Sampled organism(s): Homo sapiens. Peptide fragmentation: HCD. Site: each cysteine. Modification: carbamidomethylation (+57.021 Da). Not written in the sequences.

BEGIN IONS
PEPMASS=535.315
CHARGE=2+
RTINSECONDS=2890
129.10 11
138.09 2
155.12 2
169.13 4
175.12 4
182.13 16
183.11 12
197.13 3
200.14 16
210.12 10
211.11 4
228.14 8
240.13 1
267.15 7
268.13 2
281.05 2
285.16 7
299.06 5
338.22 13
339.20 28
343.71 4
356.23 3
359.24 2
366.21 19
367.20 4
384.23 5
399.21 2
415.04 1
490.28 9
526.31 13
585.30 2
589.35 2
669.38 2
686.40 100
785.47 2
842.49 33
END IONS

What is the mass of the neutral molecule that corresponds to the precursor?
Result 1068.615 Da; calc: (m/z − 1.00728) × 2.

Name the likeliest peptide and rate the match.
QVGVPVMAIR (confident)

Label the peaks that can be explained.
ion	m/z
int(VP-CO)	169.13
y(1)	175.12
int(VP)	197.13
a(2)	200.14
b(2)-H2O	210.12
b(2)-NH3	211.11
b(2)	228.14
b(3)-H2O	267.15
b(3)-NH3	268.13
b(3)	285.16
y(6)(2+)	343.71
a(4)	356.23
y(3)	359.24
b(4)-H2O	366.21
b(4)-NH3	367.20
b(4)	384.23
int(PVMA)	399.21
y(4)	490.28
parent-H2O(2+)	526.31
y(5)	589.35
y(6)-NH3	669.38
y(6)	686.40
y(7)	785.47
y(8)	842.49

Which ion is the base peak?
m/z 686.40 corresponds to y(6), i.e. the last 6 residues (PVMAIR), charge 1+.

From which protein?
WASH complex subunit 3 (WASHC3, Q9Y3C0), residues 144 to 153.

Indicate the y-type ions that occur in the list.
y1, y3, y4, y5, y6, y7 and y8.